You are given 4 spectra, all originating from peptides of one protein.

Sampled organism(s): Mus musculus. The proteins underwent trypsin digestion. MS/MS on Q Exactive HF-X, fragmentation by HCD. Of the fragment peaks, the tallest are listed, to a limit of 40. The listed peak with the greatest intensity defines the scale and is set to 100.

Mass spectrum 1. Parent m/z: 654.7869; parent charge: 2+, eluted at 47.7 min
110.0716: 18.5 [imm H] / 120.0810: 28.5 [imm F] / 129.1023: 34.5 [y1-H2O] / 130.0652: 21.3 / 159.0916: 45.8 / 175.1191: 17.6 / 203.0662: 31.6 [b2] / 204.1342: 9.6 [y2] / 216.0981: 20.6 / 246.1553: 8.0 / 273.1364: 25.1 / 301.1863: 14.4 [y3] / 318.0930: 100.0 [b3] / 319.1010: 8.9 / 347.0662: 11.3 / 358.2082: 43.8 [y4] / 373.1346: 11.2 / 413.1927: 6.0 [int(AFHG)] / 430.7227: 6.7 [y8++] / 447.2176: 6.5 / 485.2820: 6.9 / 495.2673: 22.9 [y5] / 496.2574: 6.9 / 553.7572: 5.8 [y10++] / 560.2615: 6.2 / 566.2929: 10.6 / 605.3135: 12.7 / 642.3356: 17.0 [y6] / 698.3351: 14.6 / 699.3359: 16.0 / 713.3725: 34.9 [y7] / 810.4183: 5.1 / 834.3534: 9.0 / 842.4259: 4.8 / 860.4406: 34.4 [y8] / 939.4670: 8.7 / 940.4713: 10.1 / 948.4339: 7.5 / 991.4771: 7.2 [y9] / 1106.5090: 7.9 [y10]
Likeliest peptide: SDDMFAFHGPGK
Reliability: almost certain, 99%

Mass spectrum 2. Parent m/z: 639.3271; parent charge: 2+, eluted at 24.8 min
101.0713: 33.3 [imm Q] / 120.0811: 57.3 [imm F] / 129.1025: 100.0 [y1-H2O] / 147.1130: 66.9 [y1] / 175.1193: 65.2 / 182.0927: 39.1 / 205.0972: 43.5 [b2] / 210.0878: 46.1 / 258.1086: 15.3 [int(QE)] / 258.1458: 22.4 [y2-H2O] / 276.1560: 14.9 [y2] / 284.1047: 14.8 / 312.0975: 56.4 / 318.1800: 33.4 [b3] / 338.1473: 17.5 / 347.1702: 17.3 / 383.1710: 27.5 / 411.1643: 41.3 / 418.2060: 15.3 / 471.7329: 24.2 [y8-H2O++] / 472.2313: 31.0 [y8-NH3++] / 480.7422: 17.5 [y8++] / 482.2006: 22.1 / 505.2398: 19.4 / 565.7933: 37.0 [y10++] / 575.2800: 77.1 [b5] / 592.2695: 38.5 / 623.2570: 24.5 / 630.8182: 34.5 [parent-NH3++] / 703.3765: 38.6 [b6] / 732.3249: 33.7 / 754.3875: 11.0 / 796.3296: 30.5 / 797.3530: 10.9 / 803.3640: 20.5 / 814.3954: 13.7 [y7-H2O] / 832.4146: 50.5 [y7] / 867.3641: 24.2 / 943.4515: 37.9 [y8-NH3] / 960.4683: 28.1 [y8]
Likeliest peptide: FGIQEKGNQEK
Reliability: almost certain, 99%

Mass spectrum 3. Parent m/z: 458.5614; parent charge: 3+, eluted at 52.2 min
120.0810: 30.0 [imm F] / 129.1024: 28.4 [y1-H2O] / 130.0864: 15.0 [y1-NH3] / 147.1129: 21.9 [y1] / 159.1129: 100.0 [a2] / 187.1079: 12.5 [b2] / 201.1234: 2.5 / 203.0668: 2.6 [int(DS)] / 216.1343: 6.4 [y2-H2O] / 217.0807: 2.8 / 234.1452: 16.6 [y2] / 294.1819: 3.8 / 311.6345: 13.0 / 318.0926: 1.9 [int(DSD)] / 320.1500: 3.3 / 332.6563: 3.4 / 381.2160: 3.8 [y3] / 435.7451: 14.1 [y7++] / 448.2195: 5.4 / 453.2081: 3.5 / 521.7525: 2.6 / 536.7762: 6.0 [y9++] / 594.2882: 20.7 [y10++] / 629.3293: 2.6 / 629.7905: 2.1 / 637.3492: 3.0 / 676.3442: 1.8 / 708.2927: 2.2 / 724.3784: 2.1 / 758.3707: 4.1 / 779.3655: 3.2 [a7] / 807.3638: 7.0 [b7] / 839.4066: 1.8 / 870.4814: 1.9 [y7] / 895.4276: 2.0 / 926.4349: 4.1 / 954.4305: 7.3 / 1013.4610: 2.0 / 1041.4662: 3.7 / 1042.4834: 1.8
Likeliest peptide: SVDSDFRSVFSK
Reliability: almost certain, 99%

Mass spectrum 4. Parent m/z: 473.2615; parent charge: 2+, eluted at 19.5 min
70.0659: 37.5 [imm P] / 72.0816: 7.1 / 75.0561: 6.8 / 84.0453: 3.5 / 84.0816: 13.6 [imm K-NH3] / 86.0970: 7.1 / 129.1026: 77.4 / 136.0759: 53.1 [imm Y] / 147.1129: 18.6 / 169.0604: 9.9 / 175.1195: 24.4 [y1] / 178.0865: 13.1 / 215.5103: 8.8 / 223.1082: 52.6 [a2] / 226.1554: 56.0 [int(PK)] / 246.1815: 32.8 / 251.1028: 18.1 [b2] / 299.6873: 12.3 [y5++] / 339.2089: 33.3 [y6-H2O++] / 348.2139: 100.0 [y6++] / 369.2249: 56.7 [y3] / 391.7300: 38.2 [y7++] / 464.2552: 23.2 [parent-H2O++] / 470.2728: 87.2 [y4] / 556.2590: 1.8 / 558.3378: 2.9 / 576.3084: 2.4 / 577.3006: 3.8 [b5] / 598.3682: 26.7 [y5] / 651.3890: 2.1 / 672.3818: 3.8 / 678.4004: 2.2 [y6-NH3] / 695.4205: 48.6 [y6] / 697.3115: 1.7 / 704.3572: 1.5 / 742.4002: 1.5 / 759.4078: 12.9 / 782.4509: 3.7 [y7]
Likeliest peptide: YSPKTPPR
Reliability: almost certain, 99%

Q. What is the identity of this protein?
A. E3 SUMO-protein ligase RanBP2 (Ranbp2, Q9ERU9).